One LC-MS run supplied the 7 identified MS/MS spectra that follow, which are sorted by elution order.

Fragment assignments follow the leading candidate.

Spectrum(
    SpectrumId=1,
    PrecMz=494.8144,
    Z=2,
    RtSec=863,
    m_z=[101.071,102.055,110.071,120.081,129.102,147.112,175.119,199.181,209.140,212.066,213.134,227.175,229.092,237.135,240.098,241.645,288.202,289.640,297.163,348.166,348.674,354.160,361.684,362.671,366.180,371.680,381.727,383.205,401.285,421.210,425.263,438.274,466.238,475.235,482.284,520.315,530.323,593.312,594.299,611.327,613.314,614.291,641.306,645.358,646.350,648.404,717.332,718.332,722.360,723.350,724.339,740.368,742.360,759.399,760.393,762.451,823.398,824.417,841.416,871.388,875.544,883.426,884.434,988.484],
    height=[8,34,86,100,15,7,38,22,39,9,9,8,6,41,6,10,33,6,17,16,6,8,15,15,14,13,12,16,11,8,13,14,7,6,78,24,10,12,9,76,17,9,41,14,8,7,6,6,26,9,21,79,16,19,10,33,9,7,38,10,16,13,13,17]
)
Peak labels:
y1 +K	147.112
y4 +PLY	520.315
y5 +K	648.404
y6 +N	762.451
y6++	381.727
y7 +L	875.544
y7++	438.274
b2 +IL	227.175
y1-H2O	129.102
a2	199.181
Best hit: ILNKPLYK
Est. probability: 90%
Alternative assignments: none in contention
Monoisotopic mass: 987.6117 Da
Stretches of unproven order: P5-Y7
Likely co-fragmented peptide: HVEQFTEEGHLR, charge 3, m/z 494.58; its peaks: y1 175.119, b2 237.135, y2 288.202, b3 366.180, y3 425.263, y4 482.284, y5 611.327, b5 641.306, y6 740.368, y7 841.416, y8 988.484

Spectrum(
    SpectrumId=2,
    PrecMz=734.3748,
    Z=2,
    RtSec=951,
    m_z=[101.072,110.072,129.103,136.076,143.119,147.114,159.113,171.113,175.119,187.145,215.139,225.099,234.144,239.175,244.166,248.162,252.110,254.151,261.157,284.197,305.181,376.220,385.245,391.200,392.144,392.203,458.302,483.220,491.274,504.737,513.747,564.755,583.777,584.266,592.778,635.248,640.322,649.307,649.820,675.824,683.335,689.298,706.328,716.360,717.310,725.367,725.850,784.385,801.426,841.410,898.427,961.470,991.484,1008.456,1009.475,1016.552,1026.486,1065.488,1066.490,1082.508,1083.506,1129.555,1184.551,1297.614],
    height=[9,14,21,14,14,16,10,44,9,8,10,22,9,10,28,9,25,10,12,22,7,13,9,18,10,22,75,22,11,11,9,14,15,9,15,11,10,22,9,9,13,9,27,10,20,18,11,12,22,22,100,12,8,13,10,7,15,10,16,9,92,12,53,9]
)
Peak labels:
y1 +K	147.114
y2 +S	234.144
y3 +A	305.181
y4 +A	376.220
y7 +SGY	683.335
y8 +T	784.385
y9 +G	841.410
y10 +G	898.427
y11 +Q	1026.486
y11++	513.747
y12 +G	1083.506
y13 +T	1184.551
y13++	592.778
b2 +VA	171.113
b3 +L	284.197
b4 +T	385.245
y1-H2O	129.103
y11-H2O++	504.737
y12-H2O	1065.488
y12-NH3	1066.490
y13-H2O++	583.777
y13-NH3++	584.266
y14-H2O++	640.322
a2	143.119
prec-H2O++	725.367
int. LT-CO	187.145
int. LT	215.139
imm Q	101.072
imm Y	136.076
Best hit: VALTGQGGTSGYAASK
Est. probability: 99%
Alternative assignments: none in contention
Monoisotopic mass: 1466.7365 Da
Stretches of unproven order: V1-A2, S10-Y12

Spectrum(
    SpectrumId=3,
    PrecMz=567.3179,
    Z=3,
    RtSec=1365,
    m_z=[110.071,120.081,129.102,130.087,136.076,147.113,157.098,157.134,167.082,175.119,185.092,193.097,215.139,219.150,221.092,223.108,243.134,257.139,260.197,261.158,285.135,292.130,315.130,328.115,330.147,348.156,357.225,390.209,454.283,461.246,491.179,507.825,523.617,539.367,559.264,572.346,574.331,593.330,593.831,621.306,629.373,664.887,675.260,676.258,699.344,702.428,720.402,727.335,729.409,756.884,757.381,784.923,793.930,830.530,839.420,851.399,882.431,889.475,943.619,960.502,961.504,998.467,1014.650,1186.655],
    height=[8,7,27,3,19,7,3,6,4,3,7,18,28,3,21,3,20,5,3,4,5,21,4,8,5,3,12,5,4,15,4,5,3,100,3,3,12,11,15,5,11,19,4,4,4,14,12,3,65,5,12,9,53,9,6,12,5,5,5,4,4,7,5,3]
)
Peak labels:
y1 +R	175.119
y4 +ASG	390.209
y5 +A	461.246
y6 +I	574.331
y7 +K	702.428
y8 +K	830.530
y10 +AL	1014.650
y10++	507.825
y11++ +E	572.346
y12++ +N	629.373
y13++ +A	664.887
y14++ +E	729.409
y15++ +E	793.930
b2 +IE	243.134
y14-H2O++	720.402
y15-H2O++	784.923
a2	215.139
int. EAN	315.130
Best hit: IEEANEALKKIAASGR
Est. probability: 99%
Alternative assignments: none in contention
Monoisotopic mass: 1698.9264 Da
Stretches of unproven order: A7-L8, A13-G15

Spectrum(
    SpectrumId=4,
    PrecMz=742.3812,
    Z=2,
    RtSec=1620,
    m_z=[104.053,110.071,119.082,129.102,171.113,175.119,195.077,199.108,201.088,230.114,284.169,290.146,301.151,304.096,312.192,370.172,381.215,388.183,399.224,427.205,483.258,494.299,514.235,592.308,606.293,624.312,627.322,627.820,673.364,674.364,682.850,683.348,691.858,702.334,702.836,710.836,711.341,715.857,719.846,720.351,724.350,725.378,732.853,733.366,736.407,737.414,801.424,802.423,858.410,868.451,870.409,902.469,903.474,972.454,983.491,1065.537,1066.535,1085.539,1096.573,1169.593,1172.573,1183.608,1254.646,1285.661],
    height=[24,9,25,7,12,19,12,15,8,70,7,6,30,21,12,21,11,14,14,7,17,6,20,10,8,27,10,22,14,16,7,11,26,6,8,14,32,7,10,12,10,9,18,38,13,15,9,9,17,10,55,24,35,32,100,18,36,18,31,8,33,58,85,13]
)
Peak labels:
y2 +HK	284.169
y5 +PEN	624.312
y6 +S	711.341
y7 +F	858.410
y8 +N	972.454
y9 +L	1085.539
y10 +S	1172.573
y11 +L	1285.661
y12++ +P	691.858
b2 +TP	199.108
b3 +L	312.192
b4 +S	399.224
y1-H2O	129.102
y12-H2O++	682.850
y12-NH3++	683.348
b4-H2O	381.215
b5-H2O	494.299
a2	171.113
imm H	110.071
Best hit: TPLSLNFSPENHK
Est. probability: 99%
Alternative assignments: none in contention
Monoisotopic mass: 1482.7467 Da
Stretches of unproven order: P9-N11, H12-K13

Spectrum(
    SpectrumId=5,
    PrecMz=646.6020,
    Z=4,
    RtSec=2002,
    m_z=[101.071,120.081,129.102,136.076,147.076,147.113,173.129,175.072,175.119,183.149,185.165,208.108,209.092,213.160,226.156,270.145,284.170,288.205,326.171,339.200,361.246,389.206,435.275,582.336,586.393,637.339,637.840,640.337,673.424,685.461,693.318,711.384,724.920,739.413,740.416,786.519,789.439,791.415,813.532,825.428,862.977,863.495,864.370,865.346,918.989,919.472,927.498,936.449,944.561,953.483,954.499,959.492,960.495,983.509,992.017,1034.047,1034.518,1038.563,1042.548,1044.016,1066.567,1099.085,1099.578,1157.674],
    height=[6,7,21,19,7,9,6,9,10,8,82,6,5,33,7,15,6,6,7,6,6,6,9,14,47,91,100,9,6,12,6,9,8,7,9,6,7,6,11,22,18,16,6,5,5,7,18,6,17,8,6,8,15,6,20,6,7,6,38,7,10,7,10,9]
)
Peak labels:
y1 +K	147.113
y3 +LT	361.246
y5 +PK	586.393
y6 +V	685.461
y8 +MQ	944.561
y10 +NV	1157.674
y12++ +YK	724.920
y13++ +E	789.439
y14++ +F	862.977
y15++ +E	927.498
y16++ +E	992.017
y17++ +T	1042.548
y18++ +L	1099.085
b2 +IV	213.160
y1-H2O	129.102
y15-NH3++	918.989
y16-NH3++	983.509
a2	185.165
int. SS-CO	147.076
int. SS	175.072
int. PK	226.156
int. SSLT	389.206
imm Q	101.071
imm F	120.081
imm Y	136.076
y18++ 13C	1099.578
Best hit: IVSSLTEEFEYKNVMQVPKLTK
Est. probability: 99%
Alternative assignments: none in contention
Monoisotopic mass: 2582.3666 Da
Stretches of unproven order: I1-V2, Y11-K12, N13-V14, M15-Q16, P18-K19, L20-T21

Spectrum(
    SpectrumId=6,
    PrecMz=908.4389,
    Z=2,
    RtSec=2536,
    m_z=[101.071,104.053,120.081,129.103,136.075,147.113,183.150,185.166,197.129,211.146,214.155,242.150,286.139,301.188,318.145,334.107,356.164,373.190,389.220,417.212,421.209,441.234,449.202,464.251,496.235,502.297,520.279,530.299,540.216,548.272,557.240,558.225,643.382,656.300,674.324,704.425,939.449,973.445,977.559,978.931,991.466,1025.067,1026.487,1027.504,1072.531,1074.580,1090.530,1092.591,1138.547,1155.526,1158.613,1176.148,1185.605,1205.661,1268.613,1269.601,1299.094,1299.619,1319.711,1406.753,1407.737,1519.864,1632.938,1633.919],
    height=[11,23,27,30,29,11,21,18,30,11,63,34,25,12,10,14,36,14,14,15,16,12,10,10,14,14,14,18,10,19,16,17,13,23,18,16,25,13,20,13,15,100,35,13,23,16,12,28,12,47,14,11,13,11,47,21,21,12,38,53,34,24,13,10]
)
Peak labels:
y1 +K	147.113
y3 +GP	301.188
y4 +Y	464.251
y9	939.449
y10 +S	1026.487
y11 +E	1155.526
y12 +I	1268.613
b3 +GLD	286.139
b4 +Y	449.202
b5 +V	548.272
y1-H2O	129.103
a4	421.209
a5	520.279
int. YGP	318.145
imm F	120.081
imm Y	136.075
Best hit: GLDYVIESGEAAFYGPK
Est. probability: 90%
Alternative assignments: none in contention
Monoisotopic mass: 1814.8727 Da
Stretches of unproven order: G1-D3, G9-F13, G15-P16
Likely co-fragmented peptide: QLMSDVPYGVLLSGGLDSSVTSAVAKK, charge 3, m/z 908.16; its peaks: b2 242.150, b3 373.190, y7 704.425, y10 977.559, y11 1092.591, y14 1319.711, y15 1406.753

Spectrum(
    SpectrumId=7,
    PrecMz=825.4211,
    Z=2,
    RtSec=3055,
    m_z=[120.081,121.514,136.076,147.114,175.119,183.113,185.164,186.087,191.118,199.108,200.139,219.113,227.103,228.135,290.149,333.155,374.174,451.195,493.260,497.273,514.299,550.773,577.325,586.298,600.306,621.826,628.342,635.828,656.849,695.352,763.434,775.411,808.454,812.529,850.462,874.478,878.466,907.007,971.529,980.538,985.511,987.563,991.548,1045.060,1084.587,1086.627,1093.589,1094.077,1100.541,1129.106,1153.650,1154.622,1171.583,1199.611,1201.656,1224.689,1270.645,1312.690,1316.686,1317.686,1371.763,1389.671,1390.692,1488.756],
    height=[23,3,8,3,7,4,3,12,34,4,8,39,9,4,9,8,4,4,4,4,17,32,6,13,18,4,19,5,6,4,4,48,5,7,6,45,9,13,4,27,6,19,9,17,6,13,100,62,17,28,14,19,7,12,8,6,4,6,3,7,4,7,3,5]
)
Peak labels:
y1 +K	147.114
y6	763.434
y7 +D	878.466
y8 +L	991.548
y9 +Y	1154.622
y10 +Y	1317.686
b2 +AN	186.087
b3 +F	333.155
imm F	120.081
imm Y	136.076
Best hit: ANFYYLDLQDFLK
Est. probability: 90%
Alternative assignments: none in contention
Monoisotopic mass: 1648.8137 Da
Stretches of unproven order: A1-N2, L8-L12
Likely co-fragmented peptide: AFAPEFLNRIDDVIVFNPLER, charge 3, m/z 825.77; its peaks: y1 175.119, b2 219.113, b3 290.149, y4 514.299, y5 628.342, y6 775.411, y7 874.478, y8 987.563, y9 1086.627, y10 1201.656, y11 1316.686, b13 1488.756

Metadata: Organisms in this study: Cellulophaga lytica and Pseudosulfitobacter pseudonitzschiae. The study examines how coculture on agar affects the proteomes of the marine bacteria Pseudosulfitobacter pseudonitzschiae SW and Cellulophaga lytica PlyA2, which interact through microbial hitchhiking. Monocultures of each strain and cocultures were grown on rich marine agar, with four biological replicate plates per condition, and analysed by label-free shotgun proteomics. Sample details: material: cells from agar colonies; medium: RMAR agar (1.2% agar). Cleavage enzyme: trypsin. Instrument: Orbitrap Exploris 480; fragmentation: HCD.